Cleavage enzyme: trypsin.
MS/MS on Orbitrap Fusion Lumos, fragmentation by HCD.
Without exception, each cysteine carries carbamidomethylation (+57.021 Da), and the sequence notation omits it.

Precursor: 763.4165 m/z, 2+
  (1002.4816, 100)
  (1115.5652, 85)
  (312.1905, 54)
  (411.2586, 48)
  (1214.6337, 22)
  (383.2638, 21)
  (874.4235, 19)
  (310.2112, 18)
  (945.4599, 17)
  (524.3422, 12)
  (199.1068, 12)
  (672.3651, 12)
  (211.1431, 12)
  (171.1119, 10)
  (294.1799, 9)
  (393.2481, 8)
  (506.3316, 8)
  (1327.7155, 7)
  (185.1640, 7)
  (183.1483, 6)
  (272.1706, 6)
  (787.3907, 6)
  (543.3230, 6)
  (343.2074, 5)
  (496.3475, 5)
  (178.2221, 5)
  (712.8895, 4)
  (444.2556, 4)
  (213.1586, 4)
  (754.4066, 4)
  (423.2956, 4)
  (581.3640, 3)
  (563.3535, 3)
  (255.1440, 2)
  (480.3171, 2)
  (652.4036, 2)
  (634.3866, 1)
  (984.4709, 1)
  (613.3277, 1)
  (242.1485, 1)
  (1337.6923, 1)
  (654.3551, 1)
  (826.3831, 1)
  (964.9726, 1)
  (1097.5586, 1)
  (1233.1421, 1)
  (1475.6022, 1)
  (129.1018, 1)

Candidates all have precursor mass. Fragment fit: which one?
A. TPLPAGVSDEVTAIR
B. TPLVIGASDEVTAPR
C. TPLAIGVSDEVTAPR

Candidate B, TPLVIGASDEVTAPR.

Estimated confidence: 0.99
Annotation:
  171.11 a2
  183.15 PL-CO internal
  185.16 LV-CO internal
  199.11 b2
  211.14 PL internal
  213.16 LV internal
  242.15 IGA internal
  255.14 y2-NH3
  272.17 y2
  294.18 b3-H2O
  310.21 PLV internal
  312.19 b3
  343.21 y3
  383.26 a4
  393.25 b4-H2O
  411.26 b4
  423.30 PLVI internal
  444.26 y4
  480.32 PLVIG internal
  496.35 a5
  506.33 b5-H2O
  524.34 b5
  543.32 y5
  563.35 b6-H2O
  581.36 b6
  634.39 b7-H2O
  652.40 b7
  654.36 y6-H2O
  672.37 y6
  712.89 y14²⁺
  754.41 p-H2O²⁺
  787.39 y7
  874.42 y8
  945.46 y9
  984.47 y10-H2O
  1002.48 y10
  1097.56 y11-H2O
  1115.57 y11
  1214.63 y12
  1327.72 y13